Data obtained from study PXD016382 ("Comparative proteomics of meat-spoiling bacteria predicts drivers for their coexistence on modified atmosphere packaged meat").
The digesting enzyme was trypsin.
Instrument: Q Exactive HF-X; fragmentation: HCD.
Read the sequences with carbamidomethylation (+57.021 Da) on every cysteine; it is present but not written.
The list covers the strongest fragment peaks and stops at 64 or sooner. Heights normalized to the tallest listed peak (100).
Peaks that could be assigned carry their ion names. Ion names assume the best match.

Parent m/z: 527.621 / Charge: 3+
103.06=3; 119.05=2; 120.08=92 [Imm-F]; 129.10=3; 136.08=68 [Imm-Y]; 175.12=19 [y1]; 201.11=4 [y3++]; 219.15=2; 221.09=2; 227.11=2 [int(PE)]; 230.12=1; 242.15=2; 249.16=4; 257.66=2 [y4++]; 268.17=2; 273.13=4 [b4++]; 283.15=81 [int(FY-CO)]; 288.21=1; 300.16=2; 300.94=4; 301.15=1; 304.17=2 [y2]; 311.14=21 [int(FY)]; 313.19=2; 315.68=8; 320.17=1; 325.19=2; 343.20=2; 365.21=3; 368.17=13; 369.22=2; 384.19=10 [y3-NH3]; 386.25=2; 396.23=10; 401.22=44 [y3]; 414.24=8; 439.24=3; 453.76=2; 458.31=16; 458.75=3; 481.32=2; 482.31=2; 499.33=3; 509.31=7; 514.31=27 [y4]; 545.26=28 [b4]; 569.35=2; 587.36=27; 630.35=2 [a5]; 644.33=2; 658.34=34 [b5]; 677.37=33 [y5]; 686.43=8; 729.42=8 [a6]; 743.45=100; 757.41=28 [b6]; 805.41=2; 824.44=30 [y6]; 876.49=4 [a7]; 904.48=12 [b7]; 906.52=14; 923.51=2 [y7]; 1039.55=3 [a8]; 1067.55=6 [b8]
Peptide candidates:
  IRCDLVFYLPER 99%
Mods: only the fixed ones
Explained intensity: 67%
Bonds covered: 8 of 11
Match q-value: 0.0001
Measured neutral mass: 1579.841 Da
Order not fixed by the main ion series: I1-D4